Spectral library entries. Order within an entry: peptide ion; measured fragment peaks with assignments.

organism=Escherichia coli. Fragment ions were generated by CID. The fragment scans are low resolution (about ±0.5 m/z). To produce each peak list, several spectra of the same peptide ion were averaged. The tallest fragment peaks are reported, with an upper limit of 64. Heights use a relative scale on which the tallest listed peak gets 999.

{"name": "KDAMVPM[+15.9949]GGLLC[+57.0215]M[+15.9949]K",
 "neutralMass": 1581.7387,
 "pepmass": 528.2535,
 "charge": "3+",
 "ms2": [[244.3, 17], [245.2, 29], [284.1, 18], [340.9, 14], [343.1, 20], [363.3, 36], [395.2, 75, "b7^2"], [395.8, 18], [397.7, 28, "y7^2"], [423.7, 13], [446.2, 46, "b4"], [451.3, 19], [452.3, 89, "b9^2"], [454.2, 137, "y3"], [455.2, 34, "y3 13C"], [456.0, 19], [471.6, 39], [472.2, 21], [484.3, 15], [487.9, 54], [489.4, 21], [494.7, 38], [495.5, 17], [499.9, 26], [501.5, 18], [507.2, 114], [508.9, 212, "b10^2"], [509.5, 90], [511.1, 32], [517.6, 19], [519.7, 999, "y9^2"], [520.5, 280], [545.1, 336, "b5"], [546.3, 99], [547.1, 28], [551.3, 16], [565.3, 80, "b11^2"], [566.0, 40], [567.1, 158, "y4"], [568.0, 55, "y4 13C"], [569.3, 105, "y10^2"], [570.1, 23], [571.2, 19], [584.0, 33], [585.3, 47], [586.4, 15], [613.1, 15], [634.5, 14], [645.2, 19], [680.2, 44, "y5"], [681.2, 15, "y5 13C"], [686.4, 59], [699.1, 40], [718.4, 33], [719.5, 17], [737.4, 20], [789.2, 31, "b7"], [794.2, 142, "y7"], [795.1, 51, "y7 13C"], [796.0, 25], [903.5, 16], [1016.5, 29, "b10"], [1017.7, 14], [1038.4, 17]]}
Match confidence: secure

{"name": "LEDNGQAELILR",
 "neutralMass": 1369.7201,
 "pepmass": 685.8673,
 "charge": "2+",
 "ms2": [[243.1, 142, "b2"], [272.3, 92], [288.3, 544, "y2"], [319.3, 216], [358.2, 128, "b3 or y6^2"], [391.2, 113], [401.2, 491, "y3"], [402.3, 111, "y3 13C"], [432.4, 113], [514.3, 524, "y4"], [515.3, 127, "y4 13C"], [546.4, 95], [550.2, 194], [555.9, 181], [579.8, 90], [590.2, 175], [607.2, 90], [610.4, 119], [622.2, 98], [639.2, 94, "b6-H2O"], [640.1, 284, "b6-NH3"], [643.2, 659, "y5"], [644.2, 130, "y5 13C"], [657.1, 152, "b6"], [659.4, 106], [665.3, 112], [667.7, 408], [668.5, 512], [669.0, 234], [676.5, 222], [705.4, 168], [710.3, 89, "b7-H2O"], [711.2, 163, "b7-NH3"], [714.4, 999, "y6"], [715.5, 356, "y6 13C"], [820.3, 723], [821.3, 308], [822.3, 129], [823.4, 110], [824.4, 97], [840.3, 216, "b8-NH3"], [842.4, 308, "y7"], [843.4, 95, "y7 13C"], [857.3, 109, "b8"], [899.5, 348, "y8"], [900.6, 121, "y8 13C"], [951.3, 622], [952.3, 349], [953.4, 280], [970.3, 121, "b9"], [1013.5, 236, "y9"], [1014.6, 147, "y9 13C"], [1051.2, 115], [1066.3, 262], [1067.5, 114], [1083.3, 240], [1098.3, 217], [1099.4, 104], [1111.6, 216], [1112.5, 102], [1128.5, 745, "y10"], [1129.6, 335, "y10 13C"], [1179.4, 105], [1196.5, 165, "b11"]]}
Match confidence: secure

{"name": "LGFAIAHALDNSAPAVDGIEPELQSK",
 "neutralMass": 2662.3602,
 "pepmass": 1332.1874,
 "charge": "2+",
 "ms2": [[475.3, 67], [701.3, 548, "y6"], [702.3, 158, "y6 13C"], [710.3, 120, "b7"], [781.3, 165, "b8"], [782.4, 66, "b8 13C"], [812.3, 124], [830.3, 146, "y7"], [894.3, 132, "b9"], [895.4, 75, "b9 13C"], [1000.3, 999, "y9"], [1001.3, 401, "y9 13C"], [1002.3, 79], [1009.3, 505, "b10"], [1010.3, 218, "b10 13C"], [1046.1, 82, "y20^2"], [1115.3, 244, "y10"], [1116.3, 114, "y10 13C"], [1123.3, 118, "b11"], [1124.4, 69, "b11 13C"], [1210.3, 132, "b12"], [1211.4, 84, "b12 13C"], [1214.3, 95, "y11"], [1215.4, 70, "y11 13C"], [1263.4, 355, "b13-H2O"], [1264.3, 230], [1265.4, 70], [1281.3, 611, "b13"], [1282.4, 349, "b13 13C"], [1283.4, 81], [1287.6, 73], [1296.9, 129], [1314.1, 142], [1315.2, 148], [1382.4, 632, "y13"], [1383.4, 346, "y13 13C"], [1384.4, 108], [1449.4, 75, "b15"], [1453.4, 129, "y14"], [1454.4, 79, "y14 13C"], [1540.4, 90, "y15"], [1548.4, 216, "b16"], [1549.4, 136, "b16 13C"], [1637.4, 66, "y16-NH3"], [1646.5, 81, "b17-NH3"], [1654.4, 441, "y16"], [1655.4, 298, "y16 13C"], [1656.5, 95], [1663.4, 615, "b17"], [1664.4, 502, "b17 13C"], [1665.4, 160], [1769.4, 98, "y17"], [1770.4, 77, "y17 13C"], [1833.5, 195, "b19"], [1834.5, 165, "b19 13C"], [1835.5, 66], [1882.5, 86, "y18"], [1883.5, 80, "y18 13C"], [1945.6, 69, "b20-NH3"], [1953.5, 98, "y19"], [1954.5, 87, "y19 13C"], [1962.6, 391, "b20"], [1963.5, 370, "b20 13C"], [1964.5, 145]]}
Match confidence: secure

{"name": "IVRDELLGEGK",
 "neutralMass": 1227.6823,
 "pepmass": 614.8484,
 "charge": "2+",
 "ms2": [[186.2, 68, "y2-H2O"], [204.1, 173, "y2"], [311.3, 57], [315.3, 71, "y3-H2O"], [355.2, 48], [390.3, 252, "y4"], [429.0, 41], [484.4, 618, "b4"], [485.3, 105, "b4 13C"], [500.4, 47], [503.4, 183, "y5"], [509.2, 57], [532.7, 47], [541.1, 64], [544.9, 46], [548.8, 55], [551.4, 112], [558.5, 112, "y10^2"], [563.1, 46], [566.5, 44], [569.5, 56], [570.7, 70], [573.5, 68], [578.2, 75], [579.1, 63], [580.3, 112], [581.4, 55], [582.7, 82], [584.1, 56], [585.3, 155, "a5"], [586.4, 110], [587.4, 66], [588.3, 95], [657.1, 45], [709.0, 46], [726.5, 310, "b6"], [727.5, 145, "b6 13C"], [745.4, 184, "y7"], [746.1, 54], [775.1, 41], [799.2, 64], [811.6, 152, "a7"], [812.3, 94], [813.2, 126], [839.5, 624, "b7"], [840.5, 243, "b7 13C"], [842.4, 55, "y8-H2O"], [856.3, 53], [860.4, 106, "y8"], [868.5, 42, "a8"], [895.0, 43], [896.6, 328, "b8"], [897.6, 119, "b8 13C"], [997.7, 105], [998.5, 59], [999.6, 52], [1016.5, 43, "y9"], [1025.5, 999, "b9"], [1026.5, 475, "b9 13C"], [1027.6, 57], [1082.6, 247, "b10"], [1083.5, 123, "b10 13C"], [1100.5, 170], [1101.5, 71]]}
Match confidence: secure